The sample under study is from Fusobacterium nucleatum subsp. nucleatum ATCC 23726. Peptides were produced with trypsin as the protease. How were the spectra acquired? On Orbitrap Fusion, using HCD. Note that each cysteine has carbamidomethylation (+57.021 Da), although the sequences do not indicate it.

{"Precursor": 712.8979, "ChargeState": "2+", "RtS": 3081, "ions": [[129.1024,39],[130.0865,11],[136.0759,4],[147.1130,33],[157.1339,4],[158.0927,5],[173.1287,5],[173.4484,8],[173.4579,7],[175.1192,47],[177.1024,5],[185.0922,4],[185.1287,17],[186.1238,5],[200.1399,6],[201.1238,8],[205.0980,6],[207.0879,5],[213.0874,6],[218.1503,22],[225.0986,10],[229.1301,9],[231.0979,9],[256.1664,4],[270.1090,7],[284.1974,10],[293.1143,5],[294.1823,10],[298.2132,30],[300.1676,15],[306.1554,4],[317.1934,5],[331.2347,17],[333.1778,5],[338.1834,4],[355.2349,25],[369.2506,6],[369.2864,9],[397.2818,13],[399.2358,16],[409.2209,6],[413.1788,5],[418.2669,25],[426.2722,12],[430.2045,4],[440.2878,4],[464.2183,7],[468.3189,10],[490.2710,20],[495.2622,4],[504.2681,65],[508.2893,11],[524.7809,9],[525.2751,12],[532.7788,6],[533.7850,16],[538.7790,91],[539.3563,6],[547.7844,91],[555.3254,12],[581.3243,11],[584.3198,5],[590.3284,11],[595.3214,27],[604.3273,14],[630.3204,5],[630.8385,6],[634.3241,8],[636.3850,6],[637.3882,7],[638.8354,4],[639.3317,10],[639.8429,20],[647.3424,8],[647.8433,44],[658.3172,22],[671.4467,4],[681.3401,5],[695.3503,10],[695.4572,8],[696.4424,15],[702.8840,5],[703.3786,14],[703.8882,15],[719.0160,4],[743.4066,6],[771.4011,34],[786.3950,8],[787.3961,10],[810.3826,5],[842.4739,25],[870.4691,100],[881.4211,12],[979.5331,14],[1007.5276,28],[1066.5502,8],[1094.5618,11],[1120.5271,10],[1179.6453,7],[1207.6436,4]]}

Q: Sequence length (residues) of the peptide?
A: Its length is 13 residues.

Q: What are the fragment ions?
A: 129.1024 y1-H2O, 130.0865 y1-NH3, 147.1130 y1, 157.1339 LA-CO internal, 185.1287 LA internal, 200.1399 y2-H2O, 201.1238 y2-NH3, 207.0879 HS-H2O internal, 218.1503 y2, 225.0986 HS internal, 331.2347 y3, 338.1834 HSL internal, 409.2209 HSLA internal, 413.1788 b4-NH3, 418.2669 y4, 430.2045 b4, 495.2622 b9-H2O++, 504.2681 b9++, 538.7790 b10-H2O++, 547.7844 b10++, 555.3254 y5, 595.3214 b11-H2O++, 604.3273 b11++, 630.3204 a6, 630.8385 b12-H2O++, 636.3850 y6-H2O, 639.8429 b12++, 658.3172 b6, 703.8882 parent-H2O++, 743.4066 a7, 771.4011 b7, 842.4739 a8, 870.4691 b8, 979.5331 a9, 1007.5276 b9, 1094.5618 b10, 1179.6453 a11, 1207.6436 b11

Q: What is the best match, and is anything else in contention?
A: SGERVEIVHSLAK
Est. probability: 99%